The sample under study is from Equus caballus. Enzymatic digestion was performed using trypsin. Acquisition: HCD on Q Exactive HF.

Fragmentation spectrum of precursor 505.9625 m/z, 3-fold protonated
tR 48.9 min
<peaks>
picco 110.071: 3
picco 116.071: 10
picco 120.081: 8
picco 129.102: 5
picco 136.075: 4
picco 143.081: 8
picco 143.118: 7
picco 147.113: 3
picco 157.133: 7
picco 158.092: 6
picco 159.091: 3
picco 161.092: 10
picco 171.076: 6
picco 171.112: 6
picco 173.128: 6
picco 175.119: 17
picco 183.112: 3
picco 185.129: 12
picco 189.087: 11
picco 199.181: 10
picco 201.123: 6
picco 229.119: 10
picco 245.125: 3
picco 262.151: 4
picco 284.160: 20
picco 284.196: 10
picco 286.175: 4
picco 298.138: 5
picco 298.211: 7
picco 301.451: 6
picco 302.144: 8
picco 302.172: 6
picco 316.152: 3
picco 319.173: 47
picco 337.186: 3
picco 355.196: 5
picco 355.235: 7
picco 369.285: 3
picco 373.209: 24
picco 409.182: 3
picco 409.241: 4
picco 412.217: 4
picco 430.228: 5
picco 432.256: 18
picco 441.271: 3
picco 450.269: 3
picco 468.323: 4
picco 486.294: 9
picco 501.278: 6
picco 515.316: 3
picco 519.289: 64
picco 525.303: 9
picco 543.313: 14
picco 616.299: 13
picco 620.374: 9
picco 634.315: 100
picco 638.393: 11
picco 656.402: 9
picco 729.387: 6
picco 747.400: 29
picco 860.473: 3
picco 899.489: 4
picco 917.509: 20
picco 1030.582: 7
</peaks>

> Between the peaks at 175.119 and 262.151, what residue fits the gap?
A residue mass of 87.032, that of serine (S), matches the observed gap of 87.032.

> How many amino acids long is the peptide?
15 amino acid residues.

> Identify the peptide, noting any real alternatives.
1. STLAIIGLIDSLGSR (99%)

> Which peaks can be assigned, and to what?
175.119 [y1], 262.151 [y2], 319.173 [y3], 432.256 [y4], 519.289 [y5], 634.315 [y6], 747.400 [y7], 917.509 [y9], 1030.582 [y10], 189.087 [b2], 302.172 [b3], 373.209 [b4], 486.294 [b5], 656.402 [b7], 158.092 [y1-NH3], 245.125 [y2-NH3], 302.144 [y3-NH3], 501.278 [y5-H2O], 616.299 [y6-H2O], 729.387 [y7-H2O], 899.489 [y9-H2O], 171.076 [b2-H2O], 284.160 [b3-H2O], 355.196 [b4-H2O], 638.393 [b7-H2O], 161.092 [a2], 143.118 [int IG-CO], 157.133 [int LA-CO], 171.112 [int IG], 173.128 [int SL-CO], 183.112 [int SL-H2O], 185.129 [int LA], 201.123 [int SL], 229.119 [int ID], 284.196 [int IIG], 286.175 [int TLA], 298.138 [int IDS-H2O], 298.211 [int LAI], 316.152 [int IDS], 355.235 [int AIIG]